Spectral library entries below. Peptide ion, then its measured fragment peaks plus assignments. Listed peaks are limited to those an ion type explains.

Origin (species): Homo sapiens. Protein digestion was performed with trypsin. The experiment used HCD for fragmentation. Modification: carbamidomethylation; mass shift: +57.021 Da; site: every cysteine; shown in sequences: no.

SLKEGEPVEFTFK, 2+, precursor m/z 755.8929
102.056	3	immonium E
120.081	20	immonium F
129.103	100	y1-H2O
130.086	3	y1-NH3
147.113	12	y1
173.129	23	a2
201.124	10	b2
294.181	4	y2
326.172	4	internal EPV
395.230	4	y3
440.252	4	b4-H2O
444.210	5	internal KEGE
458.261	14	b4
473.240	3	internal PVEF
515.283	3	b5
542.298	5	y4
644.326	10	b6
647.322	3	y11-NH3++
655.836	39	y11++
671.342	5	y5
867.461	34	y7
996.500	3	y8
1053.525	27	y9
1164.560	9	y10-H2O
1182.570	23	y10
Conf.: secure

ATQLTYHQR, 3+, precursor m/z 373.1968
101.072	21	immonium Q
110.072	42	immonium H
136.076	29	immonium Y
145.097	45	a2
155.082	11	b2-H2O
173.092	26	b2
175.119	42	y1
220.622	14	y3++
302.153	13	y4++
303.177	35	y2
352.678	36	y5++
409.219	45	y6++
440.237	48	y3
464.244	53	y7-H2O++
464.736	100	y7-NH3++
603.300	53	y4
704.348	80	y5
817.432	33	y6
Conf.: secure